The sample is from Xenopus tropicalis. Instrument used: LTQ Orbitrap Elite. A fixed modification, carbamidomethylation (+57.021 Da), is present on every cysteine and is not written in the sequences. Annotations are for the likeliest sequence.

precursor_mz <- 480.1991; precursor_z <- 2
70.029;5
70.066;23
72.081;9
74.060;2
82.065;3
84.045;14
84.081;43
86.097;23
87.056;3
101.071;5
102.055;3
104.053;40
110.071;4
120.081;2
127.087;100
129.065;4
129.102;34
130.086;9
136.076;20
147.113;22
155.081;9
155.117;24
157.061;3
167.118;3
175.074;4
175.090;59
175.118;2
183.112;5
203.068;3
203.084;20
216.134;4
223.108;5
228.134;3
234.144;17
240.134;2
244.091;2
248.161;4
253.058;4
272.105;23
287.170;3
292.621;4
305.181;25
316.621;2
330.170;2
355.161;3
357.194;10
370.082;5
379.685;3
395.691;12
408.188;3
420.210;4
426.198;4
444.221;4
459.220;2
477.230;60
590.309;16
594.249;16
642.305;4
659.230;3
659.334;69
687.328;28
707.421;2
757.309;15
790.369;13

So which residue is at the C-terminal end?
Lysine, i.e. K.

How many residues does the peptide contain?
Length: 9 residues.

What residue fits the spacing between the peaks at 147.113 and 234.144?
For a gap of 87.031, the match is serine (S), with residue mass 87.032.

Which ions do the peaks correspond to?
[(147.113, "y1+"), (234.144, "y2+"), (305.181, "y3+"), (420.210, "y4+"), (477.230, "y5+"), (590.309, "y6+"), (757.309, "y7+"), (203.084, "b2+"), (370.082, "b3+"), (129.102, "y1-H2O+"), (130.086, "y1-NH3+"), (216.134, "y2-H2O+"), (287.170, "y3-H2O+"), (459.220, "y5-H2O+"), (659.334, "y7-H3PO4+"), (330.170, "y7-H3PO4++"), (790.369, "y8-H3PO4+"), (395.691, "y8-H3PO4++"), (272.105, "b3-H3PO4+"), (175.090, "a2+"), (244.091, "int(GDA)"), (84.081, "imm(K-NH3)"), (86.097, "imm(L/I)"), (104.053, "imm(M)")]

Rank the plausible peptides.
AMS[Phospho]IGDASK, probability 99%

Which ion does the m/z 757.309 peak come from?
The ion at m/z 757.309 is y7+, corresponding to the last 7 residues (SIGDASK), charge 1+.

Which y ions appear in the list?
y1, y2, y3, y4, y5, y6 and y7.

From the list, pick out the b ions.
b2 and b3.

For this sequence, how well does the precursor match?
The calculated m/z comes out at 480.1988, for an error of +0.6 ppm.